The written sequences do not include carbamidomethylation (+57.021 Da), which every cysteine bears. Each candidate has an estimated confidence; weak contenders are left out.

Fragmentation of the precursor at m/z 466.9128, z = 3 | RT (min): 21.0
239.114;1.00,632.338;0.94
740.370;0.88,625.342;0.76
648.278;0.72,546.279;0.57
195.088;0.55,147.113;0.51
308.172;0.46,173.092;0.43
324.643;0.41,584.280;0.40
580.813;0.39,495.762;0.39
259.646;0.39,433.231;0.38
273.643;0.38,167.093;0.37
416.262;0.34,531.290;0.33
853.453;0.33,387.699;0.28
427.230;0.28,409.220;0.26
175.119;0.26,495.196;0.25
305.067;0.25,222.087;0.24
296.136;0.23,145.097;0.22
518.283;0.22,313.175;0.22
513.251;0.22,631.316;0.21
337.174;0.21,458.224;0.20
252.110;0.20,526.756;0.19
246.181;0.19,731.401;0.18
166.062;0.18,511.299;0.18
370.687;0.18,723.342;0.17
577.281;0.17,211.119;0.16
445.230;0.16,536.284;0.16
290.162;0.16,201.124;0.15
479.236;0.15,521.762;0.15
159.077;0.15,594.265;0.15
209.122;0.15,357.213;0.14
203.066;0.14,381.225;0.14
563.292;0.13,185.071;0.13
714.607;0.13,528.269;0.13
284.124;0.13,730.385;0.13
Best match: THGLHLN(deam)NHQVK (confidence 0.99)
Calculated mass: 1397.7164 Da
Precursor mass error: +0.1 ppm
Intensity explained: 58%
Cleavages seen: 11 of 11
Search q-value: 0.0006
Precursor neutral mass: 1397.717 Da
Residues whose order the peaks leave open: none
Matched peaks: y1 (147.113), internal HG-CO (167.093), internal HG (195.088), a2 (211.119), b2 (239.114), y2 (246.181), internal NH (252.110), b5²⁺ (273.643), b3 (296.136), internal HGL (308.172), y5²⁺ (313.175), y3-NH3 (357.213), y6²⁺ (370.687), a4 (381.225), b7²⁺ (387.699), b4 (409.220), y7²⁺ (427.230), y11³⁺ (433.231), internal HGLH (445.230), internal NHQV (479.236), internal N(deam)NHQ (495.196), y8²⁺ (495.762), y4 (511.299), b9²⁺ (513.251), a5 (518.283), b5-H2O (528.269), b5 (546.279), b10²⁺ (577.281), y10²⁺ (580.813), y5 (625.342), y6-NH3 (723.342), y6 (740.370), y7 (853.453)

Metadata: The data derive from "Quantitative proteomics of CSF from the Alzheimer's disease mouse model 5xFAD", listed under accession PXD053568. The sample was obtained from Mus musculus. The study tests how amyloid pathology in the 5xFAD Alzheimer's disease mouse model changes the cerebrospinal fluid proteome, using an improved CSF collection method. CSF from 7-month-old 5xFAD mice and wild-type littermates (n = 5 each) was analysed by label-free LC-MS/MS with both data-dependent and data-independent acquisition. 5 µL CSF digested with LysC/trypsin in ammonium bicarbonate with deoxycholate, reduced and alkylated, STAGE-tip C18 desalting; EASY-nLC 1000, 120 min gradient, Q Exactive HF, DDA and DIA; label-free quantification. The sample: material: cerebrospinal fluid. Cleavage enzyme: trypsin. Mass spectrometer Q Exactive HF, fragmentation HCD.